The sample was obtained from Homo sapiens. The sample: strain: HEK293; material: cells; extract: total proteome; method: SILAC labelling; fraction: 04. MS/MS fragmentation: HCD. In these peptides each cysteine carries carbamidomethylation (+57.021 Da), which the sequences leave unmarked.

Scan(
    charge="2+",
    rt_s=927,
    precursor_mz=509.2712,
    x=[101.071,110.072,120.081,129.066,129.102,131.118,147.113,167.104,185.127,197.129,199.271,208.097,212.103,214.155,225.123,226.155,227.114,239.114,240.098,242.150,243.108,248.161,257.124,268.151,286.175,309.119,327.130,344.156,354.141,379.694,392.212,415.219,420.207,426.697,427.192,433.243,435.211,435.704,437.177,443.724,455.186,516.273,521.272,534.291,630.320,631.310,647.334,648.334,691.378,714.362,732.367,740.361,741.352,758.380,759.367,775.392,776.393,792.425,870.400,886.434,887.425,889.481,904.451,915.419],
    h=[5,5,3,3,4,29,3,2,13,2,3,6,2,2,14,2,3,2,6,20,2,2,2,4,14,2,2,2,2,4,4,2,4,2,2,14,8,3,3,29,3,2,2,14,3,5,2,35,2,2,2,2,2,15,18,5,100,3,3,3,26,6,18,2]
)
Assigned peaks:
147.113,y1
248.161,y2
433.243,y4
534.291,y5
648.334,y6
776.393,y7
889.481,y8
242.150,b2
129.102,y1-H2O
516.273,y5-H2O
630.320,y6-H2O
631.310,y6-NH3
758.380,y7-H2O
759.367,y7-NH3
379.694,y7-H2O(2+)
225.123,b2-NH3
101.071,a1
214.155,a2
243.108,int. QN
344.156,int. QNT
Rank 1: QIQNTGQTK
Confidence: 99%
Formula: C41H72N14O16
Precursor mass error: +2.7 ppm
Bonds covered: 7 of 8
Order not shown by the fragments: G6-Q7